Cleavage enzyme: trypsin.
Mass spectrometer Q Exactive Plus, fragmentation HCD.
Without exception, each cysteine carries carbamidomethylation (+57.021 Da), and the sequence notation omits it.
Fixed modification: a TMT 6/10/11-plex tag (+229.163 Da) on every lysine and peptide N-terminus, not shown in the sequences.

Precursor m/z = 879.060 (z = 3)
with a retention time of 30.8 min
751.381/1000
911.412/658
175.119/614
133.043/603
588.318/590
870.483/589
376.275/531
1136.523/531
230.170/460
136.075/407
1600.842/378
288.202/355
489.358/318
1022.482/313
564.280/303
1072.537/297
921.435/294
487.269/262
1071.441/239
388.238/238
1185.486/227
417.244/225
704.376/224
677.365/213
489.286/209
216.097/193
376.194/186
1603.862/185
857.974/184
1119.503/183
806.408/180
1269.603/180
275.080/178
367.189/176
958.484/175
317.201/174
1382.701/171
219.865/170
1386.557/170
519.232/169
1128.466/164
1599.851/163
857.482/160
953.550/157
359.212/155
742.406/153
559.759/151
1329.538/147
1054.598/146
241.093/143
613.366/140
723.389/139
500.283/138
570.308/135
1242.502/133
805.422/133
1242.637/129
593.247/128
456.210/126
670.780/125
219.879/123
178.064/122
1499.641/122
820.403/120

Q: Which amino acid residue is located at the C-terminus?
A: That is arginine (R).

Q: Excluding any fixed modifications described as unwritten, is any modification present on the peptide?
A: Yep: oxidation on M18.

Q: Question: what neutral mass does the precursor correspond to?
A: It comes to 2634.158 Da, via (m/z − 1.00728) × 3.

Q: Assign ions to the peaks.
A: {"immonium C(cam)": 133.04, "immonium Y": 136.08, "y1": 175.12, "internal NT": 216.10, "cleaved tag": 230.17, "internal CGG": 275.08, "y2": 288.20, "b1": 359.21, "y3": 417.24, "b2": 487.27, "y4-CH4SO": 500.28, "y9-H2O²⁺": 559.76, "y4": 564.28, "b3-H2O": 570.31, "b3": 588.32, "y5-CH4SO": 613.37, "y5": 677.37, "a4": 723.39, "y6-CH4SO": 742.41, "b4": 751.38, "y6": 806.41, "b5": 911.41, "y7": 921.44, "y8-CH4SO": 958.48, "y8": 1022.48, "b6": 1071.44, "y9-NH3": 1119.50, "b7": 1128.47, "y9": 1136.52, "b8": 1185.49, "b9": 1242.50, "y11-CH4SO": 1242.64, "b10": 1329.54, "b11": 1386.56, "b12": 1499.64}

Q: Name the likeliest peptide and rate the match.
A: EQTYCCGGGSGLNTDEIM(ox)EIR, 0.99
Apparently also in the isolation window: SATSQTSFTELK [z=2] - y1 376.28, b2 388.24, b3 489.29, y2 489.36, b5 704.38, b6 805.42, y6 953.55, y7 1054.60, b11 1382.70